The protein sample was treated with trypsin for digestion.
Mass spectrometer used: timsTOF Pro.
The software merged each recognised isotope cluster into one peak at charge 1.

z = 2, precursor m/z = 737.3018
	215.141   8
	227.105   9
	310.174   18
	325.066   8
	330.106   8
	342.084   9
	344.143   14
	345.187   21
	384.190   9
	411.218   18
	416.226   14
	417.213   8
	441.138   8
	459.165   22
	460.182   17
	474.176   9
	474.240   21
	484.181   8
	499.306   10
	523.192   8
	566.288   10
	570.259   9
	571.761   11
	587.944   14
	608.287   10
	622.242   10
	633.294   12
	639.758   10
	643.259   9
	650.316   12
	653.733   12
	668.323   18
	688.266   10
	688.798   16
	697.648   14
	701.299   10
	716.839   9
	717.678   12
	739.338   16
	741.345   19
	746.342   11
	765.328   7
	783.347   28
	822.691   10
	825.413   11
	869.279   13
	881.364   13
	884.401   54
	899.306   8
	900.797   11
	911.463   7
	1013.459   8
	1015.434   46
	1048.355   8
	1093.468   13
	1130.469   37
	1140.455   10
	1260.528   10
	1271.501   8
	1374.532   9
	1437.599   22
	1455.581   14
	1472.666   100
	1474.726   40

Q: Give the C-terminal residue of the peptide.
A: Lysine [K].

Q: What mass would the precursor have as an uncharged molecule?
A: 1472.589 Da, calculated as (m/z − 1.00728) × 2.

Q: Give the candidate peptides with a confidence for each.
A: VDEDMTDEQTYK
Confidence: confident, 99%

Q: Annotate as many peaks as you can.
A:
ion	m/z
y2+	310.174
b3+	344.143
y3+	411.218
b4+	459.165
y5-H2O+	650.316
y5+	668.323
y6-H2O+	765.328
y6+	783.347
y7+	884.401
y8+	1015.434
y9+	1130.469
y11+	1374.532

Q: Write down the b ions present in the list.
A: b3 and b4.

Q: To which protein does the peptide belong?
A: Dynein axonemal intermediate chain 3 (Dnai3, B2RY71), residues 59 to 70.

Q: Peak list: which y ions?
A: y2, y3, y5, y6, y7, y8, y9 and y11.